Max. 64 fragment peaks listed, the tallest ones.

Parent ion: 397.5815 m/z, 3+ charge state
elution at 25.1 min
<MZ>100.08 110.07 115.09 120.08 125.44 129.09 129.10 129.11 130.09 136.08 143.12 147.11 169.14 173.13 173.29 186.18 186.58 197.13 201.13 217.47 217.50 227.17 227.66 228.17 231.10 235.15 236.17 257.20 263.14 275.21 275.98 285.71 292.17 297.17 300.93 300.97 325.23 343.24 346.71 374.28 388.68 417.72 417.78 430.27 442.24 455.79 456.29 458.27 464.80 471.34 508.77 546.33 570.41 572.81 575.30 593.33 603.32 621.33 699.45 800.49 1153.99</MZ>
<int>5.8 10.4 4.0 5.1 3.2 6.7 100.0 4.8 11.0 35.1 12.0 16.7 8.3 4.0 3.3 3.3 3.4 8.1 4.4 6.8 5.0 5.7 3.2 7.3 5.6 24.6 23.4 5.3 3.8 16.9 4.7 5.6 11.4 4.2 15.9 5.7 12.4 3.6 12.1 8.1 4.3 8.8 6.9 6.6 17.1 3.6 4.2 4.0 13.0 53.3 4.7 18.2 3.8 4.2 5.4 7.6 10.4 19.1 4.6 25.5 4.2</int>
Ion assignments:
mz,ion
147.11,y(1)+
275.21,y(2)+
374.28,y(3)+
471.34,y(4)+
236.17,y(4)++
285.71,y(5)++
699.45,y(6)+
800.49,y(7)+
464.80,y(8)++
546.33,y(9)++
263.14,b(2)+
621.33,b(5)+
129.10,y(1)-H2O+
130.09,y(1)-NH3+
257.20,y(2)-H2O+
456.29,y(8)-NH3++
603.32,b(5)-H2O+
235.15,a(2)+
169.14,VP-CO internal
197.13,VP internal
228.17,VK internal
231.10,TE internal
292.17,YK internal
325.23,PVK internal
458.27,KTEV internal
136.08,immonium Y
First choice: VYKTEVPVKK
Confidence: very high, 99%
Next best: none
Chemical formula: C56H95N13O15 | Theoretical neutral mass: 1189.7071 Da | Bond coverage: 9 of 9 | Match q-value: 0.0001 | Stretches of unproven order: none

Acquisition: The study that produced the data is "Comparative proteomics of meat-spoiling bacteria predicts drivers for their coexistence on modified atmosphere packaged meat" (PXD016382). Experimental condition: material: bacterial cells; medium: meat simulation medium; time: exponential growth phase. Proteins were cut into peptides with trypsin. The instrument was Q Exactive HF-X, and the fragmentation method was HCD.